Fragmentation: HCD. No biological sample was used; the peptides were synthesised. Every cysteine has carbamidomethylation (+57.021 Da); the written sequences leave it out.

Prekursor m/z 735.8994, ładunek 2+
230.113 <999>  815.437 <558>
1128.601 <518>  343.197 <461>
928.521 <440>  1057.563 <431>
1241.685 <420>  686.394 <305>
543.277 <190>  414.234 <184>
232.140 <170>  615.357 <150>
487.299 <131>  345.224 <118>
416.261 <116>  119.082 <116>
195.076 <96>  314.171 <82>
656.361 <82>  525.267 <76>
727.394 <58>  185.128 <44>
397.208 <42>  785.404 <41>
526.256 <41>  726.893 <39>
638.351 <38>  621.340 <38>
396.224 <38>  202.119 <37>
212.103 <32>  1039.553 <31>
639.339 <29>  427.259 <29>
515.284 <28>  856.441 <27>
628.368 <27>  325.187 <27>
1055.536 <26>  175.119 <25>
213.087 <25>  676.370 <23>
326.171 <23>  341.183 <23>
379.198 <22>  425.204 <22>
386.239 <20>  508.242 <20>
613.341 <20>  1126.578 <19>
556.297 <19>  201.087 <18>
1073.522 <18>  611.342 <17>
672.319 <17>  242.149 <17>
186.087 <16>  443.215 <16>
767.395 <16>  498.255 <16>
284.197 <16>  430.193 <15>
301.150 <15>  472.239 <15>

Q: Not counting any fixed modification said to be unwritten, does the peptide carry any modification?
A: No modifications to list.

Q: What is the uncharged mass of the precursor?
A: 1469.784 Da, found by subtracting 1.00728 from the m/z and multiplying the difference by 2.

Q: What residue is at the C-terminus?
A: R (arginine).

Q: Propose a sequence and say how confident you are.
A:
  TQLAEIEAQAALGR, confident, 99%

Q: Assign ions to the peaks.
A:
y1 175.119
internal LA 185.128
internal AE 201.087
a2 202.119
b2-H2O 212.103
b2-NH3 213.087
b2 230.113
y2 232.140
internal QL 242.149
internal LAE 314.171
b3-H2O 325.187
b3-NH3 326.171
b3 343.197
y3 345.224
a4 386.239
b4-H2O 396.224
b4-NH3 397.208
b4 414.234
y4 416.261
internal AEIE 443.215
y5 487.299
a5 515.284
b5-H2O 525.267
b5-NH3 526.256
b5 543.277
y6 615.357
y12 2+ 621.340
a6 628.368
b6-H2O 638.351
b6-NH3 639.339
b6 656.361
y13-H2O 2+ 676.370
y7 686.394
parent-H2O 2+ 726.893
parent-H2O 2+ 13C 727.394
b7-H2O 767.395
b7 785.404
y8 815.437
b8 856.441
y9 928.521
y10-H2O 1039.553
b10 1055.536
y10 1057.563
b11 1126.578
y11 1128.601
y12 1241.685

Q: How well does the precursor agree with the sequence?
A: A theoretical m/z of 735.8992 puts the error at +0.3 ppm.

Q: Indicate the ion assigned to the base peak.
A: That's b2 at m/z 230.113, in other words the first 2 residues (TQ), charge 1+.